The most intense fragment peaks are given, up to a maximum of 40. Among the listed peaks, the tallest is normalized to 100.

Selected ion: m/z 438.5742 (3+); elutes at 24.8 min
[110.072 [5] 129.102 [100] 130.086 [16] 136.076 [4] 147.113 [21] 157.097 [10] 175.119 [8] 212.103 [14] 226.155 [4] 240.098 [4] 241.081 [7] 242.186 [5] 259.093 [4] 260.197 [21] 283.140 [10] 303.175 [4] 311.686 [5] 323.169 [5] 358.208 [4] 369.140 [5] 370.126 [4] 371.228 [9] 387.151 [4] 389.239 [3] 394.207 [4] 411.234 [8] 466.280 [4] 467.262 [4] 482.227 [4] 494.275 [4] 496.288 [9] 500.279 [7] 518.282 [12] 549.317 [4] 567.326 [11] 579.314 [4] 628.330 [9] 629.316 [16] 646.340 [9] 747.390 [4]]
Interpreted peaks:
| m/z | ion |
|---|---|
| 129.102 | a2 |
| 130.086 | y1-17 |
| 147.113 | y1 |
| 157.097 | b2 |
| 212.103 | internal PN |
| 226.155 | internal KP |
| 241.081 | internal EE-18 |
| 242.186 | y2-18 |
| 259.093 | internal EE |
| 260.197 | y2 |
| 283.140 | internal PNA |
| 369.140 | internal QEE-18 |
| 371.228 | y3-18 |
| 387.151 | internal QEE |
| 389.239 | y3 |
| 411.234 | internal KPNA |
| 496.288 | b5 |
| 518.282 | y4 |
| 549.317 | b6-18 |
| 567.326 | b6 |
| 579.314 | y10^2 |
| 628.330 | y5-18 |
| 629.316 | y5-17 |
| 646.340 | y5 |
| 747.390 | y6 |
First choice: GVKPNATQEELK - very strong
Modifications: none; Elemental formula: C56H96N16O20; Precursor mass error: +1.6 ppm; Measured neutral mass: 1312.701 Da; Order not fixed by the main ion series: G1-V2, K3-N5

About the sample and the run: Biological source: Homo sapiens. Dissociation method: HCD.